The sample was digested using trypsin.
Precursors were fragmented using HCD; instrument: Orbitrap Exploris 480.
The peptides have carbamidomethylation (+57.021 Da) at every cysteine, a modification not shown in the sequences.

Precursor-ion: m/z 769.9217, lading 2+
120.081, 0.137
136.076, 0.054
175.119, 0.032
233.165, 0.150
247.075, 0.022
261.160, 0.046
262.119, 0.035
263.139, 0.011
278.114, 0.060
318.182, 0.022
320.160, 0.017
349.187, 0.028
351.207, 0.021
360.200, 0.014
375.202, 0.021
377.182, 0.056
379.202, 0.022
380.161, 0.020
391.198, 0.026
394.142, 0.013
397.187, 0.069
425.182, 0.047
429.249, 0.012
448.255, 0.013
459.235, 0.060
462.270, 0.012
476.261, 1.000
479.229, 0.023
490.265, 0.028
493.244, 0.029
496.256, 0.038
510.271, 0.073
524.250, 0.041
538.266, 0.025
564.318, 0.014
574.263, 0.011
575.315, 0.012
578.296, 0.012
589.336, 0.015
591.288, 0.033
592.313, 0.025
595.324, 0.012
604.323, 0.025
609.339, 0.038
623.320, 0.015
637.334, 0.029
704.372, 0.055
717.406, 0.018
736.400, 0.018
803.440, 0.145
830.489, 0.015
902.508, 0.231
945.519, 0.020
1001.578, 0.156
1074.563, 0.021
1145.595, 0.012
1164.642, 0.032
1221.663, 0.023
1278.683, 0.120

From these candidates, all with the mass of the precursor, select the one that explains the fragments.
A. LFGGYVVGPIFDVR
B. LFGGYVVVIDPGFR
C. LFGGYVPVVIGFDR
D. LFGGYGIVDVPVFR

Option B, LFGGYVVVIDPGFR. Matches (b and y ions) = 13 for A, 16 for B, 11 for C and 9 for D.

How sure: 0.99
Identified fragments:
* 120.081 = Imm-F
* 136.076 = Imm-Y
* 175.119 = y1
* 233.165 = a2
* 261.160 = b2
* 262.119 = int FGG
* 263.139 = int YV
* 278.114 = int GGY
* 318.182 = b3
* 320.160 = int GYV
* 375.202 = b4
* 377.182 = int GGYV
* 425.182 = int FGGY
* 459.235 = y4-NH3
* 476.261 = y4
* 510.271 = a5
* 538.266 = b5
* 574.263 = y5-NH3
* 591.288 = y5
* 609.339 = a6
* 637.334 = b6
* 704.372 = y6
* 736.400 = b7
* 803.440 = y7
* 902.508 = y8
* 1001.578 = y9
* 1164.642 = y10
* 1221.663 = y11
* 1278.683 = y12
Likely interfering peptide: MDFAEDLIMIGQR (2+, m/z 769.87): b2 247.075, y3 360.200, b3 394.142, y5 604.323, y6 717.406, y7 830.489, y8 945.519, y9 1074.563, y10 1145.595